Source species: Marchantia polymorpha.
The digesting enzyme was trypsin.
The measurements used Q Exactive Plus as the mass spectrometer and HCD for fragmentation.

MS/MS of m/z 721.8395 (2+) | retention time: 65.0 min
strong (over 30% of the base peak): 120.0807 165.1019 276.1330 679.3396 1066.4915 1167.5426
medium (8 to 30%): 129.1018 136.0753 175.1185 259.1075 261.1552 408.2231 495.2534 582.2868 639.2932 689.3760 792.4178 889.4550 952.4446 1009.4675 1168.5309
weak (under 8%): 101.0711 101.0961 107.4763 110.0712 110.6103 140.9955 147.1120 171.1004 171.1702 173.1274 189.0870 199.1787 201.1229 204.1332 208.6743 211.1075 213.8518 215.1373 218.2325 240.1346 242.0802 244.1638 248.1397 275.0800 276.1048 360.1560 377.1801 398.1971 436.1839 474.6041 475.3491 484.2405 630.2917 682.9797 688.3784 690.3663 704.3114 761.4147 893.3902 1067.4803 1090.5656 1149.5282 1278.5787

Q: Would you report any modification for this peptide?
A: Yes, specifically carbamidomethylation on C6.

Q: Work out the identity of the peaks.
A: 147.11 is y1+ +K | 204.13 is y2+ +G | 261.16 is y3+ +G | 408.22 is y4+ +F | 495.25 is y5+ +S | 582.29 is y6+ +S | 679.34 is y7+ +P | 792.42 is y8+ +L | 952.44 is y9+ +C[+57.0215] | 1009.47 is y10+ +G | 1066.49 is y11+ +G | 1167.54 is y12+ +T | 276.13 is b2+ +FQ | 377.18 is b3+ +T | 129.10 is y1-H2O+ | 1149.53 is y12-H2O+ | 1278.58 is y13-NH3+ | 639.29 is y13-H2O++ | 259.11 is b2-NH3+ | 360.16 is b3-NH3+ | 248.14 is a2+ | 275.08 is int(GGC[+57.0215]) | 101.07 is immonium Q | 120.08 is immonium F

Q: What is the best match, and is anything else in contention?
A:
1) FQTGGC[+57.0215]LPSSFGGK (99%)